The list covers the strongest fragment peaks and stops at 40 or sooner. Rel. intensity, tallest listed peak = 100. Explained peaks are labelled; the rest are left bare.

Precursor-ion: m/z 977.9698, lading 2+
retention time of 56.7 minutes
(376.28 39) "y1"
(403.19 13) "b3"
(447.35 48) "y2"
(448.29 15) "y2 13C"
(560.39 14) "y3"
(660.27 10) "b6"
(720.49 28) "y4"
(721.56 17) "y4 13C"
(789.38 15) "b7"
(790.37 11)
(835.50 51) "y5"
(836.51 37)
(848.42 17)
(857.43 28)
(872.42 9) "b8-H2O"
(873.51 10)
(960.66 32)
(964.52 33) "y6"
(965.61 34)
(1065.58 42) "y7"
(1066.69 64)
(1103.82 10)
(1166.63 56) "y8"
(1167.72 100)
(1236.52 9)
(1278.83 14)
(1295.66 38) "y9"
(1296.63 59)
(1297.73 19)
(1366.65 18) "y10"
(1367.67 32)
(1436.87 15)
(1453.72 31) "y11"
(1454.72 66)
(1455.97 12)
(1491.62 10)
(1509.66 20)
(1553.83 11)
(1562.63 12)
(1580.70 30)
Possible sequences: {"IEC[Carbamidomethyl]VSAETTEDC[Carbamidomethyl]IAK[TMT6plex]": "99%"}
Elemental formula: C77[13C]4H136N19[15N]O31S2
Calculated monoisotopic mass: 1953.9226 Da
Intensity explained: 42%
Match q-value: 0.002
Source protein: Serotransferrin (TF, P02787)
Protein positions: 385-399
Measured neutral mass: 1953.925 Da

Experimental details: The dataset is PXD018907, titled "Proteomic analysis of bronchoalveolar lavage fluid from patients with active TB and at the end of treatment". The sample comes from Homo sapiens. Sample details: material: bronchoalveolar lavage fluid supernatant; mixed groups: active TB pretreatment and end of treatment in one TMT set; extract: albumin and IgG depleted, C18 StageTip fractionated peptides; fraction: fraction 2. Digestion protease: trypsin. Peptides were fragmented with CID and the spectra were recorded on Orbitrap Fusion Lumos. MS2 resolution: low (0.5 m/z tolerance).